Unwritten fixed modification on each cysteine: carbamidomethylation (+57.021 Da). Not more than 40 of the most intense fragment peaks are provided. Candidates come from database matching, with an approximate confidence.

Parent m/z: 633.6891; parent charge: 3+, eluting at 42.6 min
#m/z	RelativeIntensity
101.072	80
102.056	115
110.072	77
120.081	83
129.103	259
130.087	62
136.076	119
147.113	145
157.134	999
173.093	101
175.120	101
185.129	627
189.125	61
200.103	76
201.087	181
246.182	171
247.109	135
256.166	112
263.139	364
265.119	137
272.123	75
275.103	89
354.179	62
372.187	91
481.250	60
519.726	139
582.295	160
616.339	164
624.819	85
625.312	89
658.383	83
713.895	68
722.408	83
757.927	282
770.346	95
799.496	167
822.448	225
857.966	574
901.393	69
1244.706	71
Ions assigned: 147.11 y1, 246.18 y2, 799.50 y7, 1244.71 y11, 658.38 y12 2+, 722.41 y13 2+, 757.93 y14 2+, 822.45 y15 2+, 857.97 y16 2+, 185.13 b2, 256.17 b3, 129.10 y1-H2O, 130.09 y1-NH3, 713.90 y13-NH3 2+, 157.13 a2, 173.09 internal AE-CO, 200.10 internal AQ, 201.09 internal AE, 272.12 internal AEA, 101.07 immonium Q, 102.06 immonium E
ID: AIAEAQAETSKPTLIEVK - almost certain
Mods: none
Chemical formula: C83H143N21O29
Calculated mass: 1898.0361 Da
Error: +5.0 ppm
Matched intensity: 68%
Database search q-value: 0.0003
Source protein: Transketolase (tkt, A0ABT6TK61)
Position in protein: 232-249

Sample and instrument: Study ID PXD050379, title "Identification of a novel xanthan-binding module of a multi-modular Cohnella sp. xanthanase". Taxon: Cohnella sp. Digestion: trypsin. Recorded with HCD fragmentation (instrument: Q Exactive HF).